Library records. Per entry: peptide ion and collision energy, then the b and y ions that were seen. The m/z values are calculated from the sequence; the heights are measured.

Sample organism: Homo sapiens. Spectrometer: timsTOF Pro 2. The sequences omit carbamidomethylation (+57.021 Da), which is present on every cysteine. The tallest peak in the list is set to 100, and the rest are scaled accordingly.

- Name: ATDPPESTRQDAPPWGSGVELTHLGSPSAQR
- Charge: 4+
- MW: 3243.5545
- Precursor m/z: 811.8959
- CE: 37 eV
m/e|RA|label
288.119|61|b3
476.752|87|y9^2
558.299|29|y5
635.289|70|b12^2
698.299|48|b7
702.353|52|y7
732.342|71|b14^2
798.410|61|y16^2
815.437|25|y8
825.381|70|b15^2
891.450|84|y17^2
939.977|100|y18^2
952.496|72|y9
955.448|49|b9
988.503|88|y19^2
1053.544|57|y10
1198.533|53|b11
1269.571|46|b12
1295.670|77|y12

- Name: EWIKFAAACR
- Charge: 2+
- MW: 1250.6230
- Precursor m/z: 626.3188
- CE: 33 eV
m/e|RA|label
316.129|37|b2
429.213|46|b3
477.224|25|y4
548.261|63|y5
695.329|100|y6
775.414|18|b6
823.424|35|y7

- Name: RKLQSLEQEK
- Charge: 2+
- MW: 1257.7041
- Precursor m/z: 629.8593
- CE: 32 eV
m/e|RA|label
276.155|94|y2
404.214|77|y3
526.346|96|b4
613.378|78|b5
646.341|100|y5
726.462|71|b6
855.505|93|b7
983.563|72|b8
1112.606|67|b9

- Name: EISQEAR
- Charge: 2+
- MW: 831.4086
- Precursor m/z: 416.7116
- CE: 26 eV
m/e|RA|label
243.134|18|b2
246.156|25|y2
375.199|32|y3
458.225|21|b4
503.257|31|y4
590.289|100|y5
703.373|22|y6

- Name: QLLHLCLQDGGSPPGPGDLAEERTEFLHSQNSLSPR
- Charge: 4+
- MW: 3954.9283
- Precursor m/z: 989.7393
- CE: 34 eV
m/e|RA|label
359.204|67|y3
472.288|49|y4
492.293|40|b4
618.314|54|b11^2
643.336|63|y11^2
661.830|100|b12^2
710.356|28|b13^2
765.408|76|b6
801.421|31|y7
878.492|45|b7
1000.993|15|y17^2
1006.550|40|b8
1192.085|52|y21^2
1220.596|37|y22^2
1221.098|40|b23^2
1269.123|45|y23^2
1317.649|49|y24^2
1322.652|42|b12
1418.186|49|y27^2

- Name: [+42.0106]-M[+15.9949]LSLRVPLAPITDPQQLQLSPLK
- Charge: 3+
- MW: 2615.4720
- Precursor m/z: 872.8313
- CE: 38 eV
m/e|RA|label
260.197|27|y2
330.181|22|b5^2
357.250|40|y3
379.715|27|b6^2
390.169|24|b3
428.241|68|b7^2
444.282|16|y4
484.784|35|b8^2
520.302|38|b9^2
557.366|53|y5
568.828|30|b10^2
576.343|70|y10^2
625.370|4|b11^2
633.856|100|y11^2
659.354|24|b5
675.894|48|b12^2
684.380|39|y12^2
685.424|23|y6
758.423|11|b6
781.934|34|b14^2
789.448|54|y14^2
798.508|50|y7
824.967|43|y15^2
926.567|21|y8
966.535|31|b17^2
968.560|30|b8
1039.597|66|b9
1054.625|27|y9
1087.106|16|b19^2
1114.162|16|y20^2
1151.678|19|y10
1157.678|16|y21^2
1214.220|22|y22^2
1249.734|20|b11
1266.705|9|y11
1367.753|10|y12
1465.808|4|b13
1577.890|13|y14

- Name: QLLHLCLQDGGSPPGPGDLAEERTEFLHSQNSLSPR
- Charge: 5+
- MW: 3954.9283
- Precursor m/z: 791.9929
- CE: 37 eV
m/e|RA|label
242.150|41|b2
355.234|28|b3
359.204|12|y3
439.749|45|b7^2
444.730|35|y8^2
492.293|39|b4
503.779|87|b8^2
513.260|48|y9^2
559.320|35|y5
561.292|39|b9^2
589.803|78|b10^2
605.377|80|b5
618.314|75|b11^2
643.336|54|y11^2
661.830|61|b12^2
673.363|96|y6
707.857|46|y12^2
710.356|67|b13^2
758.381|15|y13^2
765.408|44|b6
801.421|67|y7
836.432|54|y14^2
878.492|41|b7
888.453|100|y8
900.953|33|y15^2
1000.993|46|y17^2
1006.550|31|b8
1025.512|24|y9
1057.535|33|y18^2
1121.577|24|b9
1138.596|26|y10
1143.559|20|y20^2
1178.599|37|b10
1192.085|77|y21^2
1220.596|37|y22^2
1221.098|34|b23^2
1269.123|16|y23^2
1285.665|27|y11
1322.652|23|b12

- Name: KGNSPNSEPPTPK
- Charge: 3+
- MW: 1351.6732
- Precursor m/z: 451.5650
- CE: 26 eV
m/e|RA|label
244.166|15|y2
270.163|26|y5^2
299.651|27|b6^2
300.167|34|b3
345.213|2|y3
387.199|28|b4
442.266|36|y4
484.251|13|b5
539.319|100|y5
584.286|23|y11^2
598.294|37|b6
668.361|7|y6
685.326|33|b7
755.393|10|y7
814.369|15|b8
869.436|16|y8
966.489|5|y9

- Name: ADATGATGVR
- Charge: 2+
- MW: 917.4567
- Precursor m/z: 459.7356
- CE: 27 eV
m/e|RA|label
258.108|3|b3
331.209|26|y3
359.156|18|b4
432.257|45|y4
503.294|32|y5
560.315|66|y6
661.363|100|y7
732.400|60|y8
847.427|38|y9